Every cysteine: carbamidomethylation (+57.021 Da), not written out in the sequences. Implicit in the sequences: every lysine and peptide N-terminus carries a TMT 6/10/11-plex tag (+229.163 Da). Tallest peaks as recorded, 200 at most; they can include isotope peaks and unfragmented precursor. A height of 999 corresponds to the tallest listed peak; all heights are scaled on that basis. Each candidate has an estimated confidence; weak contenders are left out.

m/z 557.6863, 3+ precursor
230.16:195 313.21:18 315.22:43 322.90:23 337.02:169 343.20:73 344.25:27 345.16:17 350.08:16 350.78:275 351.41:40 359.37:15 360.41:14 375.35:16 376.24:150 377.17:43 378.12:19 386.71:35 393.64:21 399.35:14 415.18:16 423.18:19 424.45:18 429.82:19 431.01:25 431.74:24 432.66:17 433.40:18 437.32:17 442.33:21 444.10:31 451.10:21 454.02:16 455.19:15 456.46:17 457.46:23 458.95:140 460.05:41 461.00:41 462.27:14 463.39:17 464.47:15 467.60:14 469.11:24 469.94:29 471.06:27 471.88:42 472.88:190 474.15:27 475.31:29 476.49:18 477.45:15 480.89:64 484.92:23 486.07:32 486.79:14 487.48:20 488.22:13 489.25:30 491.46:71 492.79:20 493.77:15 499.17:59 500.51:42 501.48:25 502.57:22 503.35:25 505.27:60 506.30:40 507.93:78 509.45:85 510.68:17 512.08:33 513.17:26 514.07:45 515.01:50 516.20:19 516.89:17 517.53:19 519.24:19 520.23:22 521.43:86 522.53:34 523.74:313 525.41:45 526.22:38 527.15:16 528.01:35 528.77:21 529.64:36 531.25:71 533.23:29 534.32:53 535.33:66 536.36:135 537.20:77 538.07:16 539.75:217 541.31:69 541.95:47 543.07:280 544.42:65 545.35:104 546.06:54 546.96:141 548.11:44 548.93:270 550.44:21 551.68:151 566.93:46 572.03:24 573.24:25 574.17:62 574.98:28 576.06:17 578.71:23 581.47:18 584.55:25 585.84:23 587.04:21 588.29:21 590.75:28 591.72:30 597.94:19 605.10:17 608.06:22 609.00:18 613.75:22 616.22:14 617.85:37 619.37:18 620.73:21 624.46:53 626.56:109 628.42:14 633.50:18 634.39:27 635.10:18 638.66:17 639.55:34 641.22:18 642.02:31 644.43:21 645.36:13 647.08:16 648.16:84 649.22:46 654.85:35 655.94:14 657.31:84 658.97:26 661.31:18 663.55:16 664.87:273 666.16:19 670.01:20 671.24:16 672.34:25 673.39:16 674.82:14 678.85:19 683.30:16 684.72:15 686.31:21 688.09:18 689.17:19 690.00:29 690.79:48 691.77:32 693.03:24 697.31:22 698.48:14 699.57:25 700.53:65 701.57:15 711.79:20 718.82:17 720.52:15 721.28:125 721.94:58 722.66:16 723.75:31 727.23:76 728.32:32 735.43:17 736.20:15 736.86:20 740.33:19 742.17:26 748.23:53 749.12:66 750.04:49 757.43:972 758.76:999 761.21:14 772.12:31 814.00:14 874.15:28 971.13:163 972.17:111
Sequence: LKPFTSYK
Estimated probability: 99%
Mods: only the fixed ones | Chemical formula: C72[13C]12H134N13[15N]3O18 | Monoisotopic mass: 1670.0376 Da | Intensity explained: 14% | Species: Homo sapiens | Observed mass: 1670.037 Da | Order not shown by the fragments: P3-F4, S6-Y7
Ion assignments: 376.24: y_1; 626.56: y_3; 664.87: y_7++; 700.53: b_2; 350.78: b_2++; 472.88: b_4++; 523.74: b_5++; 521.43: y_2-H2O; 377.17: y_1 M+1; 522.53: y_2-H2O M+1; 701.57: b_2 M+1

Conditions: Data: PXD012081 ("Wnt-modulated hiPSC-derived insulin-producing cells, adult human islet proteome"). Species of origin: Homo sapiens. The sample: run type: fraction series; material: hiPSC-derived pancreatic endocrine cells and adult pancreatic islets (mixed in TMT pool); extract: basic pH reversed-phase peptide fraction. Digestion of the proteins employed trypsin. Fragment spectra were generated by CID and measured on Orbitrap Fusion. Fragment m/z values are accurate only to about 0.5.